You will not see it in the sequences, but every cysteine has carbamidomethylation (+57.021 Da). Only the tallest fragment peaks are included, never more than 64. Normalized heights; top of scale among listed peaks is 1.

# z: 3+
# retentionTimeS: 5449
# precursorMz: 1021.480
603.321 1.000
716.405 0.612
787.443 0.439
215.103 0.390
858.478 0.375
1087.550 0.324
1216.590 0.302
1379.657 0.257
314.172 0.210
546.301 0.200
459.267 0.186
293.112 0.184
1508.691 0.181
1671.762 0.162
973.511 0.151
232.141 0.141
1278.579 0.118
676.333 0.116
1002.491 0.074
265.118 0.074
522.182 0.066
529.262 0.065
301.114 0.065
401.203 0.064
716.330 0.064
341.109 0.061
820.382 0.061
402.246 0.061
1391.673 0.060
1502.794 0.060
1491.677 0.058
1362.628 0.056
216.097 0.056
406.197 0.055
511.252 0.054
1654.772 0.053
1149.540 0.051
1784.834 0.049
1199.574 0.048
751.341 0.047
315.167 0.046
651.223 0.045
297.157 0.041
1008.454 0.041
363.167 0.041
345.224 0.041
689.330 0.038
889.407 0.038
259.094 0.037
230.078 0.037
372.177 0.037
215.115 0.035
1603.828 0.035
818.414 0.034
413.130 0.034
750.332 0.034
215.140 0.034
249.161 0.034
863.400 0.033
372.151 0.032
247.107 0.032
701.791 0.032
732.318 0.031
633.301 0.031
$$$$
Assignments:
215.103,b2
215.115,y2-NH3
216.097,int(SQ)
230.078,int(ND)
232.141,y2
259.094,int(EE)
265.118,int(YE-CO)
293.112,int(YE)
297.157,int(VSQ-H2O)
301.114,int(NDA)
314.172,b3
315.167,int(VSQ)
345.224,y3
363.167,int(SQF)
372.151,int(NDAA)
372.177,int(LEE)
401.203,b4
402.246,y4
406.197,int(ELY)
459.267,y5
511.252,b5-H2O
522.182,int(YEND)
529.262,b5
546.301,y6
603.321,y7
676.333,b6
716.330,b7-NH3
716.405,y8
787.443,y9
820.382,b8
858.478,y10
889.407,b9-H2O
973.511,y11
1002.491,b10-H2O
1087.550,y12
1149.540,b11
1199.574,y13-NH3
1216.590,y13
1278.579,b12
1362.628,y14-NH3
1379.657,y14
1391.673,b13
1491.677,y15-NH3
1508.691,y15
1671.762,y16
1784.834,y17
Sequences that fit:
* DVVSQFGSSLEELYEYENDAALGSGGLGR (99%)
Modified residues: none; Calculated monoisotopic mass: 3061.4153 Da; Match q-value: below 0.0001; Observed mass: 3061.418 Da

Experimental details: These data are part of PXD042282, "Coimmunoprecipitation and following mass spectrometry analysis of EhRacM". Taxonomy: Entamoeba histolytica HM-1:IMSS. Conditions of this sample: strain: HM-1:IMSS; material: trophozoites; genotype: HA-EhRacM overexpression; treatment: DSP crosslinking; medium: BIS medium; extract: anti-HA co-immunoprecipitation eluate. Proteins were cut into peptides with trypsin. Instrument used: Orbitrap Fusion Lumos.